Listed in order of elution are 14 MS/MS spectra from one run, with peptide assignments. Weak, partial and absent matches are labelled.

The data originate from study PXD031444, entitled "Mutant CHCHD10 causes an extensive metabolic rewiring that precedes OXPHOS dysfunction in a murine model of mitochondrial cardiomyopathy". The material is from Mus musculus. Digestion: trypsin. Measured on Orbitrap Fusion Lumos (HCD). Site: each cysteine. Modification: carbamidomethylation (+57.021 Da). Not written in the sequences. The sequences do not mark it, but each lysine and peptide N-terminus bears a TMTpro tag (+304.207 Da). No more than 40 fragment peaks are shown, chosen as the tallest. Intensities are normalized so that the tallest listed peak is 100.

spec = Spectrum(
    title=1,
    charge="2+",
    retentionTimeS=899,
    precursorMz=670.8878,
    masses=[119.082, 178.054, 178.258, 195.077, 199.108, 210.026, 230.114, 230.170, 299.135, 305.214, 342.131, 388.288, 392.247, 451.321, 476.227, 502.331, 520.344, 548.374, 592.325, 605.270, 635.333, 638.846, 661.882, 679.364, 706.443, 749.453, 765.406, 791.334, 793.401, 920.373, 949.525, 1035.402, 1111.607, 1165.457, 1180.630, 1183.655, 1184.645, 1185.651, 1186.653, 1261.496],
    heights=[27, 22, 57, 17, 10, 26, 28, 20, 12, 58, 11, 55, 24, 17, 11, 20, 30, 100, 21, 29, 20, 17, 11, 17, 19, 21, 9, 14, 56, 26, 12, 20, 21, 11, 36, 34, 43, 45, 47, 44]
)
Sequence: SAESNPK
Est. probability: 0.98
Modifications: only the fixed ones
Theoretical neutral mass: 1339.7593 Da
Precursor error: +1.3 ppm
Share of listed intensity explained: 32%
Identified fragments: internal SNP at 299.135, intact tag at 305.214, b1 at 392.247, y1 at 451.321, y2 at 548.374, b3 at 592.325, precursor-H2O(2+) at 661.882, b4 at 679.364, y4 at 749.453, a5 at 765.406, b5 at 793.401, y6 at 949.525

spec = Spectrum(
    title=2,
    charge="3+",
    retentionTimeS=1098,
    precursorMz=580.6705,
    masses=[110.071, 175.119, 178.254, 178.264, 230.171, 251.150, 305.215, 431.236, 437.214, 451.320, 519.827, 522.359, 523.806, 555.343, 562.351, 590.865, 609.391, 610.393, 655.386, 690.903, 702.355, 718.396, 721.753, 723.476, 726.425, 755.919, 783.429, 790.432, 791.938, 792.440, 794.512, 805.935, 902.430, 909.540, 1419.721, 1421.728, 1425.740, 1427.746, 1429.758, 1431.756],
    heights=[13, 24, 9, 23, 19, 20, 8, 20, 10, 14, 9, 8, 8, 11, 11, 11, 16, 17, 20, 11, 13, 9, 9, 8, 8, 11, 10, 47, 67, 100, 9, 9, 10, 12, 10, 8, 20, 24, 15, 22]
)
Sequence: TKAEAAEAANR
Est. probability: 0.99
Modifications: only the fixed ones
Theoretical neutral mass: 1738.9823 Da
Precursor error: +4.2 ppm
Share of listed intensity explained: 21%
Identified fragments: y1 at 175.119, intact tag at 305.215, y4 at 431.236, b4(2+) at 519.827, b5(2+) at 555.343, b6(2+) at 590.865, b7(2+) at 655.386, b8(2+) at 690.903, y7 at 702.355, b9(2+) at 726.425, y9 at 902.430

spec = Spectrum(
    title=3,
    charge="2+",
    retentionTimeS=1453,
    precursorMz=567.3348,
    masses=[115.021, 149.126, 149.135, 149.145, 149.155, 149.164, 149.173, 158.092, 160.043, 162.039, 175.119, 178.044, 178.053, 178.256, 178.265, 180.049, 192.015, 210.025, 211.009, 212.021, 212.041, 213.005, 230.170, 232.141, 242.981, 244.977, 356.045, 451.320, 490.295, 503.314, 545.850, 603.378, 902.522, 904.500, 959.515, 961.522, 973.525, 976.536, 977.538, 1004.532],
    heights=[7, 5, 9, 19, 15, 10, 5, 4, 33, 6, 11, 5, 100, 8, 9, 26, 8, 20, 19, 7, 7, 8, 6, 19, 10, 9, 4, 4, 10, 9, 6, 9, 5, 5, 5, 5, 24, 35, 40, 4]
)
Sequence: GQIIGEGR
Est. probability: 0.90
Modifications: only the fixed ones
Theoretical neutral mass: 1132.6525 Da
Precursor error: +2.2 ppm
Share of listed intensity explained: 11%
Identified fragments: y1-NH3 at 158.092, y1 at 175.119, y2 at 232.141, b2 at 490.295, b3 at 603.378, b6 at 902.522

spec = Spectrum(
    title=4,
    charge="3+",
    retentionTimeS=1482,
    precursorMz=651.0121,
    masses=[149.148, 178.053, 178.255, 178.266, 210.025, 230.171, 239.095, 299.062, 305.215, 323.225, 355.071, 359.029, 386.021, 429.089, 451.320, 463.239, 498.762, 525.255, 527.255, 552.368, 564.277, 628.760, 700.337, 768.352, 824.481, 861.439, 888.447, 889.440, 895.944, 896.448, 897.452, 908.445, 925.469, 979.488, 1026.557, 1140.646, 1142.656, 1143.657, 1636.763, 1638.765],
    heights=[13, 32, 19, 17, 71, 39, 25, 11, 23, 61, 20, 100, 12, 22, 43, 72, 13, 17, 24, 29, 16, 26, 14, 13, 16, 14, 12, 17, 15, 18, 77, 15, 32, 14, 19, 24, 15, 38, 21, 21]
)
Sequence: ARDYDAMGSQTK
Est. probability: 0.90
Modifications: only the fixed ones
Theoretical neutral mass: 1950.0126 Da
Precursor error: +1.0 ppm
Share of listed intensity explained: 28%
Identified fragments: intact tag at 305.215, y1 at 451.320, b5(2+) at 463.239, b6(2+) at 498.762, y2 at 552.368, b7(2+) at 564.277, b10(2+) at 700.337, y5 at 824.481, b5-NH3 at 908.445, b5 at 925.469, b6-NH3 at 979.488, y7 at 1026.557

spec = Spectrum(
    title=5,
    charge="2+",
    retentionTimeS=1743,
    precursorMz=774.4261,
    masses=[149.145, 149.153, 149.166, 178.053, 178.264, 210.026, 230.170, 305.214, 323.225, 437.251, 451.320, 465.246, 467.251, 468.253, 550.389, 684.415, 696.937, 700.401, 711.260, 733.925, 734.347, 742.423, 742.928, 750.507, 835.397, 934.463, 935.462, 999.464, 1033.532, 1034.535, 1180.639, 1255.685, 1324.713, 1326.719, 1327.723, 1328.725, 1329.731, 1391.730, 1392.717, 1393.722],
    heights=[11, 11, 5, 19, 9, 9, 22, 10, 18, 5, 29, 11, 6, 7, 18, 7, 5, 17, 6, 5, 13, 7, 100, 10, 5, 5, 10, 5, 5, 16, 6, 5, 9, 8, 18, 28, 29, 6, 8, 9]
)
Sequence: CM[Oxidation]ADTVVK
Est. probability: 0.90
Modifications: oxidation on M2
Theoretical neutral mass: 1546.8344 Da
Precursor error: +2.1 ppm
Share of listed intensity explained: 22%
Identified fragments: intact tag at 305.214, a1 at 437.251, y1 at 451.320, b1 at 465.246, y2 at 550.389, b4-CH4SO at 734.347, precursor-CH4SO(2+) at 742.423, y4 at 750.507, b5-CH4SO at 835.397, b6-CH4SO at 934.463, b7-CH4SO at 1033.532

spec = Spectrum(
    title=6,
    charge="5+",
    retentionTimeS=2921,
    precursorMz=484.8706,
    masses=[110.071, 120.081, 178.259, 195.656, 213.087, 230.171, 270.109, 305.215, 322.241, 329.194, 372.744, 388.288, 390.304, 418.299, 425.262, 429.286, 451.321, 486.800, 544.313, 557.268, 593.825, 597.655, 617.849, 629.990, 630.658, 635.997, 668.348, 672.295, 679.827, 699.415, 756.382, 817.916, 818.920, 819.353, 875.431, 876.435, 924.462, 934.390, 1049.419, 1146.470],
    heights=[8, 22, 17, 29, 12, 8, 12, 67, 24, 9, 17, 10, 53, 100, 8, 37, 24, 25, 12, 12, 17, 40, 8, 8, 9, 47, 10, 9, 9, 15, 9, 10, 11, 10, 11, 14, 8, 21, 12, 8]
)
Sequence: IPDGERVDFDDIHRK
Est. probability: 0.99
Modifications: only the fixed ones
Theoretical neutral mass: 2419.3105 Da
Precursor error: +2.5 ppm
Share of listed intensity explained: 65%
Identified fragments: imm(H) at 110.071, imm(F) at 120.081, internal PD at 213.087, internal PDG at 270.109, intact tag at 305.215, y3(2+) at 372.744, a1 at 390.304, b1 at 418.299, y4(2+) at 429.286, y1 at 451.321, y5(2+) at 486.800, y6(2+) at 544.313, b8(2+) at 593.825, y12(3+) at 597.655, y7(2+) at 617.849, y13(3+) at 635.997, y14(3+) at 668.348

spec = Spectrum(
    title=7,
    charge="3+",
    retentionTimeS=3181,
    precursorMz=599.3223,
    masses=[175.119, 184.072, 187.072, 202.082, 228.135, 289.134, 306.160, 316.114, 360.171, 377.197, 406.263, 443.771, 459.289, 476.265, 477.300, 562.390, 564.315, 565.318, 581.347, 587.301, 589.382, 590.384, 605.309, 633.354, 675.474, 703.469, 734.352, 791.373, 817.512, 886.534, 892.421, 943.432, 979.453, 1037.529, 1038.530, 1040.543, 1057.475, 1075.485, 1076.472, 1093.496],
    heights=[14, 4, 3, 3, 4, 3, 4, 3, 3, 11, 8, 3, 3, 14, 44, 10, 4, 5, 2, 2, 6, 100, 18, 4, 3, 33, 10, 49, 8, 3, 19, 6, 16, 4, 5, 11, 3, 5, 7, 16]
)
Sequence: TALINSTGEEVAMR
Est. probability: 0.99
Modifications: only the fixed ones
Theoretical neutral mass: 1794.9470 Da
Precursor error: -1.1 ppm
Share of listed intensity explained: 89%
Identified fragments: y1 at 175.119, internal NS-H2O at 184.072, internal GE at 187.072, internal NS at 202.082, internal IN at 228.135, y2-NH3 at 289.134, y2 at 306.160, internal GEE at 316.114, y3-NH3 at 360.171, y3 at 377.197, b1 at 406.263, b2-H2O at 459.289, y4 at 476.265, b2 at 477.300, a3 at 562.390, y5-H2O at 587.301, b3 at 590.384, y5 at 605.309, a4 at 675.474, b4 at 703.469, y6 at 734.352, y7 at 791.373, b5 at 817.512, b6-H2O at 886.534, y8 at 892.421, y9 at 979.453, y10-H2O at 1075.485, y10-NH3 at 1076.472, y10 at 1093.496

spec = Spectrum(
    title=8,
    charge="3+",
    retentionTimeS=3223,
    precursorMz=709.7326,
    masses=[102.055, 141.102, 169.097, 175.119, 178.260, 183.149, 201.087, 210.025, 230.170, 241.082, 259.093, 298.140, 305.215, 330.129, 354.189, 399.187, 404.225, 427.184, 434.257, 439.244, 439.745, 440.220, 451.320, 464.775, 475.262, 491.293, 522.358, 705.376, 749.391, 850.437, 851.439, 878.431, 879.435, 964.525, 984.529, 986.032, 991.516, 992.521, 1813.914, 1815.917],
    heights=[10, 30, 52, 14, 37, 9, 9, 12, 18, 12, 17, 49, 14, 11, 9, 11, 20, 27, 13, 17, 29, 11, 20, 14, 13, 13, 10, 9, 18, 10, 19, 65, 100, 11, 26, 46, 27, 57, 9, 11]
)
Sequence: ELQKELQEQMSR
Est. probability: 0.60
Identified fragments: imm(E) at 102.055, y1 at 175.119, intact tag at 305.215, b1 at 434.257

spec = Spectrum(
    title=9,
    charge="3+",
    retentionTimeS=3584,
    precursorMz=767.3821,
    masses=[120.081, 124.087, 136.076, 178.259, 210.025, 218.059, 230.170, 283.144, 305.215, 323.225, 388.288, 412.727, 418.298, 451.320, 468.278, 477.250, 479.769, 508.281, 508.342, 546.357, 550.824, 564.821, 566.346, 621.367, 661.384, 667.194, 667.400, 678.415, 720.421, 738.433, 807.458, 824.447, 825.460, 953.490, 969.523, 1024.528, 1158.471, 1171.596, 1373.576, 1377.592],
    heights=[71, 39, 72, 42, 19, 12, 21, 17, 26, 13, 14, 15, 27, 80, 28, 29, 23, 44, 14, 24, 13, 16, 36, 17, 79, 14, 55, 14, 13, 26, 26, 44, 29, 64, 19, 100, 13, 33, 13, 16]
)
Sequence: LQDYEAFCGSSATDK
Est. probability: 0.99
Modifications: only the fixed ones
Theoretical neutral mass: 2299.1288 Da
Precursor error: -1.9 ppm
Share of listed intensity explained: 66%
Identified fragments: imm(F) at 120.081, imm(Y) at 136.076, internal CG at 218.059, intact tag at 305.215, b1 at 418.298, y1 at 451.320, b2 at 546.357, y2 at 566.346, b3 at 661.384, y3 at 667.400, y4-H2O at 720.421, y4 at 738.433, y5-H2O at 807.458, b4 at 824.447, y5 at 825.460, b5 at 953.490, y7 at 969.523, b6 at 1024.528, b7 at 1171.596

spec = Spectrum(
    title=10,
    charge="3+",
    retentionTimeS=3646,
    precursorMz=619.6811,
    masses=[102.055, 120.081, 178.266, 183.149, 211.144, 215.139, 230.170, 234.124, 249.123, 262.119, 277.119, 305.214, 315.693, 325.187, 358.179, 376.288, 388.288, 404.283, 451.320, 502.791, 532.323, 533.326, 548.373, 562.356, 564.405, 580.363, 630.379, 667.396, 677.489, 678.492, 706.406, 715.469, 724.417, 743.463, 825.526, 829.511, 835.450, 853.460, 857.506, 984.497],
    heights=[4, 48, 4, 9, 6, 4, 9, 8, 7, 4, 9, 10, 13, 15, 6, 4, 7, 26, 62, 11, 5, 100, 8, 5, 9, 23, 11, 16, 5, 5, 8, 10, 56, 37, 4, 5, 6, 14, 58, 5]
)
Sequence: VEPLNFEGSEK
Est. probability: 0.99
Modifications: only the fixed ones
Theoretical neutral mass: 1856.0177 Da
Precursor error: +2.0 ppm
Share of listed intensity explained: 86%
Identified fragments: imm(E) at 102.055, imm(F) at 120.081, internal PL-CO at 183.149, internal PL at 211.144, internal NF-CO at 234.124, internal FE-CO at 249.123, internal NF at 262.119, internal FE at 277.119, intact tag at 305.214, internal PLN at 325.187, a1 at 376.288, b1 at 404.283, y1 at 451.320, b2 at 533.326, y2-H2O at 562.356, y2 at 580.363, b3 at 630.379, y3 at 667.396, y4-H2O at 706.406, a4 at 715.469, y4 at 724.417, b4 at 743.463, a5 at 829.511, y5-H2O at 835.450, y5 at 853.460, b5 at 857.506

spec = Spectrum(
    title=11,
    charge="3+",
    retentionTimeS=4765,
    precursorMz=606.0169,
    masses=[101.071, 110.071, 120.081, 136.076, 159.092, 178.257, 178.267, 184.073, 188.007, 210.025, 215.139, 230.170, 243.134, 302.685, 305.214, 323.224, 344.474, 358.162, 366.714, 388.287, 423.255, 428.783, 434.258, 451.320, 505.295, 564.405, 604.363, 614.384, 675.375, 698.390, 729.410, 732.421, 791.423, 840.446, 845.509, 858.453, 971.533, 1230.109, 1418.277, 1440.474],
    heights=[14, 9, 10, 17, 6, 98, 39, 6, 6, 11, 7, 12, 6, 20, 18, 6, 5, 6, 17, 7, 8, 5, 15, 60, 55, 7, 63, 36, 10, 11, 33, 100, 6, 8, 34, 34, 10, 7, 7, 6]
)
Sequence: EAVQLLEDYK
Est. probability: 0.99
Modifications: only the fixed ones
Theoretical neutral mass: 1815.0275 Da
Precursor error: +0.7 ppm
Share of listed intensity explained: 62%
Identified fragments: imm(Q) at 101.071, imm(Y) at 136.076, internal LE-CO at 215.139, internal LE at 243.134, intact tag at 305.214, internal LED at 358.162, b1 at 434.258, y1 at 451.320, b2 at 505.295, b3 at 604.363, y2 at 614.384, y3 at 729.410, b4 at 732.421, y4-H2O at 840.446, b5 at 845.509, y4 at 858.453, y5 at 971.533

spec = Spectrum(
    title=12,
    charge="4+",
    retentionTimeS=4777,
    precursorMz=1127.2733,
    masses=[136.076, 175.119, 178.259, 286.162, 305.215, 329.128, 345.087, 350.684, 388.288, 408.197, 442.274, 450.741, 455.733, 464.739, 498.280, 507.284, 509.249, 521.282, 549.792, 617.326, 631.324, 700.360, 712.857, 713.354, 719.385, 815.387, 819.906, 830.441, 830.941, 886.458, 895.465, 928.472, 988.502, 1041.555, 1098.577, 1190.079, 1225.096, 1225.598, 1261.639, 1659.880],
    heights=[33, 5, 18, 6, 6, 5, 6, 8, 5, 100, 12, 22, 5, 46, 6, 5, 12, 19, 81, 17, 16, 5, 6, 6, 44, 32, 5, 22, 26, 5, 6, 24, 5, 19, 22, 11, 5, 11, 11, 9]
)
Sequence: HEEDLLGYYVDCCVAGTNMWEPCNHKPIGYNR
Est. probability: 0.90
Modifications: only the fixed ones
Theoretical neutral mass: 4505.0947 Da
Precursor error: -6.8 ppm
Share of listed intensity explained: 84%
Identified fragments: imm(Y) at 136.076, y1 at 175.119, b2(2+) at 286.162, intact tag at 305.215, b3(2+) at 350.684, b4(2+) at 408.197, b1 at 442.274, b5-H2O(2+) at 455.733, b5(2+) at 464.739, y4 at 509.249, b6(2+) at 521.282, b7(2+) at 549.792, b8(2+) at 631.324, b3 at 700.360, b9(2+) at 712.857, b9(2+) iso1 at 713.354, y6 at 719.385, b4 at 815.387, b11(2+) at 819.906, y11(2+) at 830.441, y11(2+) iso1 at 830.941, b5 at 928.472, b6 at 1041.555, b7 at 1098.577, y18(2+) at 1225.096, y18(2+) iso1 at 1225.598, b8 at 1261.639, y11 at 1659.880

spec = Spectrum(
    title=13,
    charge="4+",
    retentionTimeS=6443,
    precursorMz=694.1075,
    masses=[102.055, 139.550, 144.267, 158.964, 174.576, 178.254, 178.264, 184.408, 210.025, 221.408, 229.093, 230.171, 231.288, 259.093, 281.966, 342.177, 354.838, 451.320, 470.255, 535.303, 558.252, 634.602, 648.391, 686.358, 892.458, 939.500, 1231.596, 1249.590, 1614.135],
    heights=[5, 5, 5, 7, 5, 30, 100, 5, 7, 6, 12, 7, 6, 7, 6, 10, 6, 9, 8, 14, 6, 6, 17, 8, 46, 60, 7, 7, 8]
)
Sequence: ETIEDVEEMLNNLPGVTSVHSR
Est. probability: 0.90
Modifications: only the fixed ones
Theoretical neutral mass: 2772.3925 Da
Precursor error: +3.0 ppm
Share of listed intensity explained: 43%
Identified fragments: imm(E) at 102.055, internal LNN at 342.177, y9(2+) at 470.255, b2 at 535.303, b3 at 648.391, y6 at 686.358, b5 at 892.458, y9 at 939.500, b8-H2O at 1231.596, b8 at 1249.590

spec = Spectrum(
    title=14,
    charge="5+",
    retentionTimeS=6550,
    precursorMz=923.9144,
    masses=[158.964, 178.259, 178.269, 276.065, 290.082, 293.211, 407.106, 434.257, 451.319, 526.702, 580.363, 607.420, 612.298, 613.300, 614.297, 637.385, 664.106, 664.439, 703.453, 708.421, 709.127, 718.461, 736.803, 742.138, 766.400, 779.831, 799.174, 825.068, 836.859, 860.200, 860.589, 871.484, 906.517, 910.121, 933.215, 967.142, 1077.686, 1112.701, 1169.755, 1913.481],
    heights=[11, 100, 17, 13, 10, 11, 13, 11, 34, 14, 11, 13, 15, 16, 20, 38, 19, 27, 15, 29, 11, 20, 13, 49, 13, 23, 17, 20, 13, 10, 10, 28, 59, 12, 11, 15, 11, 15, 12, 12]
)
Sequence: VKKPVIAAVNGYALGGGCELAMMCDIIYAGEK
Est. probability: 0.99
Modifications: only the fixed ones
Theoretical neutral mass: 4614.5192 Da
Precursor error: +3.5 ppm
Share of listed intensity explained: 52%
Identified fragments: internal CD at 276.065, internal CE at 290.082, internal MCD at 407.106, y1 at 451.319, b6(3+) at 526.702, y2 at 580.363, y3 at 637.385, b11(3+) at 664.106, b11(3+) iso1 at 664.439, y4 at 708.421, b12(3+) at 718.461, b13(3+) at 742.138, b14(3+) at 779.831, b7(2+) at 825.068, b17(3+) at 836.859, b8(2+) at 860.589, y5 at 871.484, b9(2+) at 910.121, b19(3+) at 933.215, b10(2+) at 967.142, b13(2+) at 1112.701